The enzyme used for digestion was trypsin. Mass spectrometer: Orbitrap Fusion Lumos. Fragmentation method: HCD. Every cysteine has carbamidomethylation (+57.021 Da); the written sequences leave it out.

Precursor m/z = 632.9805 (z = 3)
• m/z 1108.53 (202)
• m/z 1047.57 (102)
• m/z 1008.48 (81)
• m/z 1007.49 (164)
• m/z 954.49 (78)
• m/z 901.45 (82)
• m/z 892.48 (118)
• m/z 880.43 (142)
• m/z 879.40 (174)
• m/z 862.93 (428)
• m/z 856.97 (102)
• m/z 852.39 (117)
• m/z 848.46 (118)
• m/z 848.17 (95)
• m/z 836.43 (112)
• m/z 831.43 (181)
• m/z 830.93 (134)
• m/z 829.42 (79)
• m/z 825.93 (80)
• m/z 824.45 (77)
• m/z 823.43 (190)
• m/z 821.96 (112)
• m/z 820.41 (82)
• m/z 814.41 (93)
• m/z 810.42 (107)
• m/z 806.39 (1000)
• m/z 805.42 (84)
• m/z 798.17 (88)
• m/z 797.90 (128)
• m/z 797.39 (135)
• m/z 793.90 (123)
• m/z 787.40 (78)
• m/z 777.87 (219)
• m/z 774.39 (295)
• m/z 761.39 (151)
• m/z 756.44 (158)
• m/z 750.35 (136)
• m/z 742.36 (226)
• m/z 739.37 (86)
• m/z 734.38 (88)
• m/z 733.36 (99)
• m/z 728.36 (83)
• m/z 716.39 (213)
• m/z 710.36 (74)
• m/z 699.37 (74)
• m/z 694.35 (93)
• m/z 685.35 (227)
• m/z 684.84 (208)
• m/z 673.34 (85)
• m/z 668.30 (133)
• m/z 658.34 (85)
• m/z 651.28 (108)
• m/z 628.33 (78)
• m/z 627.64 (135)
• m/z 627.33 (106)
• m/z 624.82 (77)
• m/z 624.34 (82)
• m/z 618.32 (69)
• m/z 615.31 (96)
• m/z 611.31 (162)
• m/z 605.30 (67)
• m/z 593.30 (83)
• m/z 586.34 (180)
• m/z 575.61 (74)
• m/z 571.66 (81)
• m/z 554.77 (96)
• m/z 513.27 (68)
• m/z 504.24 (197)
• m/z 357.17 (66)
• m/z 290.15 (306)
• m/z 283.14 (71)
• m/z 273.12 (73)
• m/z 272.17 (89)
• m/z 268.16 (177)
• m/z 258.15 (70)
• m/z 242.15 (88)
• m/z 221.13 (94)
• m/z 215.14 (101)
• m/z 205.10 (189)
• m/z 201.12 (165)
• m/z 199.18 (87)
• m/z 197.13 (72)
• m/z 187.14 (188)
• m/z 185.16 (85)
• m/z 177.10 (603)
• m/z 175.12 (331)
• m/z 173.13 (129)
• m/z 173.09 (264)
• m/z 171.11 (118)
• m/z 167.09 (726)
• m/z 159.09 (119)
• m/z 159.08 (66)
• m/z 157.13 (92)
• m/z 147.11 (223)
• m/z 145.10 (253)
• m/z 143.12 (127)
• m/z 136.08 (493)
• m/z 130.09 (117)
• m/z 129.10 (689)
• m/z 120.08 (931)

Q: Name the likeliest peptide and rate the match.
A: ATIGADFLTKEVM(ox)VDDR
How sure: high, 99%
Close rivals: none

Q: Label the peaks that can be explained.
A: 175.12 -> y1 +R, 290.15 -> y2 +D, 504.24 -> y4 +VD, 651.28 -> y5 +M(ox), 750.35 -> y6 +V, 879.40 -> y7 +E, 1007.49 -> y8 +K, 1108.53 -> y9 +T, 554.77 -> y9 2+, 611.31 -> y10 2+ +L, 684.84 -> y11 2+ +F, 742.36 -> y12 2+ +D, 777.87 -> y13 2+ +A, 806.39 -> y14 2+ +G, 862.93 -> y15 2+ +I, 173.09 -> b2 +AT, 273.12 -> y2-NH3, 710.36 -> y12-CH4SO 2+, 733.36 -> y12-H2O 2+, 774.39 -> y14-CH4SO 2+, 797.39 -> y14-H2O 2+, 830.93 -> y15-CH4SO 2+, 268.16 -> b3-H2O, 145.10 -> a2, 242.15 -> internal-IGA, 357.17 -> internal-IGAD, 120.08 -> imm(F), 685.35 -> y11 2+ isotope, 831.43 -> y15-CH4SO 2+ isotope

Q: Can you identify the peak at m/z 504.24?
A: Peak m/z 504.24 -> y4: the last 4 residues (VDDR), charge 1+.

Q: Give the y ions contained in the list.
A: y1, y2, y4, y5, y6, y7, y8, y9, y10, y11, y12, y13, y14 and y15.